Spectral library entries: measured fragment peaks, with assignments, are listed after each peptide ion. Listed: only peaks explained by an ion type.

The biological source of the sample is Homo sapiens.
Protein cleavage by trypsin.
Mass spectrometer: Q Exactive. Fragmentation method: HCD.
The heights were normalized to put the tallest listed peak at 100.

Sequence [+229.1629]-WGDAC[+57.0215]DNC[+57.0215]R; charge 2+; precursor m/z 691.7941
112.087 11 imm(R-NH3)
133.043 12 imm(C(cam))
158.093 14 y1-NH3
175.119 35 y1
230.171 100 whole tag
318.124 7 y2-NH3
335.150 4 y2
388.254 6 a1
416.251 7 b1
432.168 7 y3-NH3
449.194 33 y3
473.275 3 b2
588.295 28 b3
659.334 10 b4
795.288 26 y6
934.399 11 b6
967.329 8 y8
1048.435 4 b7
P(correct): 99%

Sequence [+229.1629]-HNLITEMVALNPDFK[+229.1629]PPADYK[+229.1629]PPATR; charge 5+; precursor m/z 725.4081
104.053 14 imm(M)
110.072 37 imm(H)
120.081 41 imm(F)
136.076 18 imm(Y)
175.119 24 y1
215.140 22 IT internal
230.171 100 whole tag
231.099 27 TE internal
241.140 40 b2²⁺
297.682 57 b3²⁺
302.156 10 MVA internal
354.224 16 b4²⁺
362.138 16 TEM internal
367.230 25 b1
395.743 52 b5-H2O²⁺
404.748 16 b5²⁺
460.265 40 b6-H2O²⁺
469.270 61 b6²⁺
481.274 68 b2
505.333 15 FK[+229.1629] internal
531.320 48 y7²⁺
534.790 18 b7²⁺
541.309 35 y5
566.363 14 a3
594.358 83 b3
649.382 27 y13³⁺
672.878 11 y10²⁺
707.444 38 b4
717.417 23 PDFK[+229.1629] internal
720.075 56 y15³⁺
721.405 48 y11²⁺
758.090 22 y16³⁺
790.479 10 b5-H2O
795.783 13 y17³⁺
808.496 10 b5
819.469 20 y18³⁺
937.534 31 b6
973.570 18 y13²⁺
1061.630 19 y7
1068.569 15 b7
1079.608 37 y15²⁺
1136.628 12 y16²⁺
1441.808 39 y11
P(correct): 99%